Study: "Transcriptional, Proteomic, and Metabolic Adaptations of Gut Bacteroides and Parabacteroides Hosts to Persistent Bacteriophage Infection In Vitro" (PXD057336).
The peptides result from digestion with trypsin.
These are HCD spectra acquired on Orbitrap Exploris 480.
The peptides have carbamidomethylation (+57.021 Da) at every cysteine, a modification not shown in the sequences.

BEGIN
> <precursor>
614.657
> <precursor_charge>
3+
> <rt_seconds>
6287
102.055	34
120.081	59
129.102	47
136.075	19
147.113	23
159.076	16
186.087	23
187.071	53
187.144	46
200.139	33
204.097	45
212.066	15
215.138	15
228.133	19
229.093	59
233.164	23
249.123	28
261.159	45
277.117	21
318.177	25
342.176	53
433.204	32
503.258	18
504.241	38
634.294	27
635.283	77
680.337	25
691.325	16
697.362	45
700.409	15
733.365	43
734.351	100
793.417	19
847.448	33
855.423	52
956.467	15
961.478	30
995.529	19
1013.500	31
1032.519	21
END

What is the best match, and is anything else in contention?
NNLLGNALANIVMAN[+0.9840]GNK - almost certain

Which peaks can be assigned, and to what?
mz,ion
147.11,y1
261.16,y2
318.18,y3
433.20,y4
504.24,y5
635.28,y6
734.35,y7
961.48,y9
1032.52,y10
229.09,b2
342.18,b3
697.36,b7
995.53,b10
129.10,y1-H2O
212.07,b2-NH3
680.34,b7-NH3
793.42,b8-NH3
159.08,internal AN[+0.9840]-CO
186.09,internal NA
187.07,internal AN[+0.9840]
200.14,internal NL-CO
228.13,internal NL